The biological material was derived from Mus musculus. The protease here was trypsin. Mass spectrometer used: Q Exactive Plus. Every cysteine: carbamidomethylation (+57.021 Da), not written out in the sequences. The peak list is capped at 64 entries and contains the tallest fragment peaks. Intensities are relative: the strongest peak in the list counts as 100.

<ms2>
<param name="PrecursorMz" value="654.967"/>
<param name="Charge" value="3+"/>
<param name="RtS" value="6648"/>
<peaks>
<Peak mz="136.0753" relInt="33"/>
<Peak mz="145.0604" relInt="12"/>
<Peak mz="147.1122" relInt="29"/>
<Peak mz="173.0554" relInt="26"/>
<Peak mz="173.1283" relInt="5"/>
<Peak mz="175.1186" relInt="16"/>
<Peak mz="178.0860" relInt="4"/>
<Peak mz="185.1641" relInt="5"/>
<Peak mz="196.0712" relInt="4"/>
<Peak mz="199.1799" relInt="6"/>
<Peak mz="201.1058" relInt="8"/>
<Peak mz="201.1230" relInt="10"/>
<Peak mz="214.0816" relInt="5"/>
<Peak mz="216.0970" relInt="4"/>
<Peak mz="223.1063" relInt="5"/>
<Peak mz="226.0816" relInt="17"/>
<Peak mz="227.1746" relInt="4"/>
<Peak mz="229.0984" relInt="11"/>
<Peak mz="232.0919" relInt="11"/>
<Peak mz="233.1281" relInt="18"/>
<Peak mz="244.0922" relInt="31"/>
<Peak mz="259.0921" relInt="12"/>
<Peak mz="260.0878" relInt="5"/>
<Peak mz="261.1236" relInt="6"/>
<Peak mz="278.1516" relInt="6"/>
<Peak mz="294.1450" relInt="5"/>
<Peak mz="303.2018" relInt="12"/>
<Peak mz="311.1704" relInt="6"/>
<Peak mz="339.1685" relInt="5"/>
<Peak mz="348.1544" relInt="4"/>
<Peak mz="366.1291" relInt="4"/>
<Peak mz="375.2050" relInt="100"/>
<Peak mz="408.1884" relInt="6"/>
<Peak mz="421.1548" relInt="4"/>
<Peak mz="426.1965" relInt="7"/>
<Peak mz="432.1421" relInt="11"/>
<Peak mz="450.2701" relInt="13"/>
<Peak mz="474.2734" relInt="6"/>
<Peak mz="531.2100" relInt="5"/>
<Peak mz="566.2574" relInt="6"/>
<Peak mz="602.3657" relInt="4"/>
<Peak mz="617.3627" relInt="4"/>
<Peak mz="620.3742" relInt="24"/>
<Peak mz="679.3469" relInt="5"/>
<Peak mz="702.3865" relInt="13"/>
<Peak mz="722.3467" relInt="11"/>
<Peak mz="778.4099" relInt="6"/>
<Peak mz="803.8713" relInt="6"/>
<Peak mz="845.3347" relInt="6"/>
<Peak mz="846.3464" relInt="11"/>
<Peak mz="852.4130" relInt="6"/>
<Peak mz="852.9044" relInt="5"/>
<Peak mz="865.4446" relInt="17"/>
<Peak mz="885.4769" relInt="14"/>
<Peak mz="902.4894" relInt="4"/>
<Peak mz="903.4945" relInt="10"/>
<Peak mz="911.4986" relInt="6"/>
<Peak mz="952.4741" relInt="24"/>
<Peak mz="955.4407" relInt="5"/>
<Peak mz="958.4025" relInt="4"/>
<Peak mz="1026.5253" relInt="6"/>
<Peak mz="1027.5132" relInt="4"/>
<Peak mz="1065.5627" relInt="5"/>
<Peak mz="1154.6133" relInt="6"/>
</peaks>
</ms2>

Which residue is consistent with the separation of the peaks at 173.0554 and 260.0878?
Observed difference: 87.0324. Matching residue: serine (S). Residue mass: 87.0320.

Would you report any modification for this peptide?
No, none to report.

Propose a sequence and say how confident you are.
DGSPYCEKDYQGLFGVK, 0.99

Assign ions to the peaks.
y1: 147.1122
y3: 303.2018
y4: 450.2701
y6: 620.3742
y8: 911.4986
y9: 1026.5253
y10: 1154.6133
y12++: 722.3467
y13++: 803.8713
y14++: 852.4130
b2: 173.0554
b3: 260.0878
a2: 145.0604
a3: 232.0919
int SPY: 348.1544
int PYC: 421.1548
immonium Y: 136.0753

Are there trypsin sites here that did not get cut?
1 found, after K8.